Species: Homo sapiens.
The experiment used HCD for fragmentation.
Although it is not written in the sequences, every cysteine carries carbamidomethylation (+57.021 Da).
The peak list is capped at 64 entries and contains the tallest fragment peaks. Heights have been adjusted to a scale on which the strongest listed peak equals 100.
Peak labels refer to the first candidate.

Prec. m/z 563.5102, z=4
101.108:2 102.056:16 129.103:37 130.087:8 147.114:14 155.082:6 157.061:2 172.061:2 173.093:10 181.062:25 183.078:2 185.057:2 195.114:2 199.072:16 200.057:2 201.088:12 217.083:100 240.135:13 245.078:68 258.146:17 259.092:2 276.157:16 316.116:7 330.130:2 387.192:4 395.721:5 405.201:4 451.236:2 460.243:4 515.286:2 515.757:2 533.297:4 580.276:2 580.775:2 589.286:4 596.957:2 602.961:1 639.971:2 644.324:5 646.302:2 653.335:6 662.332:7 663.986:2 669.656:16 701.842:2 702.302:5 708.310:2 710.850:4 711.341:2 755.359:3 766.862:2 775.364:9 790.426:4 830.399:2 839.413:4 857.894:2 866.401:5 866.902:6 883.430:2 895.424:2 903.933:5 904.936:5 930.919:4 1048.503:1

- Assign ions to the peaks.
  147.114 is y1 +K | 276.157 is y2 +E | 405.201 is y3 +E | 533.297 is y4 +K | 662.332 is y5 +E | 790.426 is y6 +K | 395.721 is y6^2 | 460.243 is y7^2 +E | 589.286 is y9^2 +EE | 653.335 is y10^2 +K | 710.850 is y11^2 +D | 775.364 is y12^2 +E | 839.413 is y13^2 +K | 903.933 is y14^2 +E | 602.961 is y14^3 | 669.656 is y16^3 +AE | 245.078 is b2 +DE | 316.116 is b3 +A | 702.302 is b6 +EEK | 129.103 is y1-H2O | 130.087 is y1-NH3 | 258.146 is y2-H2O | 387.192 is y3-H2O | 515.286 is y4-H2O | 644.324 is y5-H2O | 451.236 is y7-H2O^2 | 515.757 is y8-H2O^2 | 580.276 is y9-H2O^2 | 580.775 is y9-NH3^2 | 701.842 is y11-H2O^2 | 766.862 is y12-NH3^2 | 895.424 is y14-NH3^2 | 217.083 is a2 | 173.093 is int(EA-CO) | 183.078 is int(EA-H2O) | 201.088 is int(EA) | 259.092 is int(EE) | 330.130 is int(EAE) | 101.108 is imm(K) | 102.056 is imm(E)

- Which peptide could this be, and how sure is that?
  DEAEEKEDKEEEKEKEEK
P(correct): 0.99

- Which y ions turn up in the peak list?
  y1, y2, y3, y4, y5, y6, y7, y9, y10, y11, y12, y13, y14 and y16.

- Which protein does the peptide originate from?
  Heat shock protein HSP 90-alpha (HSP90AA1, P07900), residues 233 to 250.

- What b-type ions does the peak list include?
  b2, b3 and b6.

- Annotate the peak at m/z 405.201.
  m/z 405.201 is y3: the last 3 residues (EEK), charge 1+.